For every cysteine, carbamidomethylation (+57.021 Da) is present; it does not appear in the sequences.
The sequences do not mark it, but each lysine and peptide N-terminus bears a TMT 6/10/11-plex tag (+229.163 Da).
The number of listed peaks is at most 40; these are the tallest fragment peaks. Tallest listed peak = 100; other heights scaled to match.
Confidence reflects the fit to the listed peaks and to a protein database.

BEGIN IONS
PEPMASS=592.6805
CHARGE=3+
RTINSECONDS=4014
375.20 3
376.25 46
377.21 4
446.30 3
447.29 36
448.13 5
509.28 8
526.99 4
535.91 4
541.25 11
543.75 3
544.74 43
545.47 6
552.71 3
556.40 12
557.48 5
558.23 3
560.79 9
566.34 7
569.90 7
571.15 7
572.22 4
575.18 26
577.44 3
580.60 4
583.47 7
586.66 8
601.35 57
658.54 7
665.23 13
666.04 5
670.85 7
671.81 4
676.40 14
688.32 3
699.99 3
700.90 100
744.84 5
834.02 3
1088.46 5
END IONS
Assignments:
376.25: y1
447.29: y2
575.18: y3
688.32: y4
1088.46: b8
544.74: b8++
601.35: b9++
665.23: b10++
700.90: b11++
586.66: p-H2O+++
377.21: y1 iso1
448.13: y2 iso1
Proposed peptide: QLTSTQEALQAK (high, 99%)
Elemental formula: C71[13C]8H136N18[15N]2O25 | Intensity explained: 68% | Bond coverage: 4 of 11 | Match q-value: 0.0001 | Precursor neutral mass: 1775.020 Da | Order taken from the database: Q1-A8

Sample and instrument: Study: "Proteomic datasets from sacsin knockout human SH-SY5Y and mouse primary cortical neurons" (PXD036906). Organism of origin: Mus musculus. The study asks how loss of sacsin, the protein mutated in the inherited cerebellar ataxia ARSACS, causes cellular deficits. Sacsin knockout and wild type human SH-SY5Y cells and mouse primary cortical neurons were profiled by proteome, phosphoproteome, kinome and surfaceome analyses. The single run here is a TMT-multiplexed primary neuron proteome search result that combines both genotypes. Proteolysis: trypsin. Fragmentation: CID. Fragment masses are of low resolution, good to about 0.5 m/z.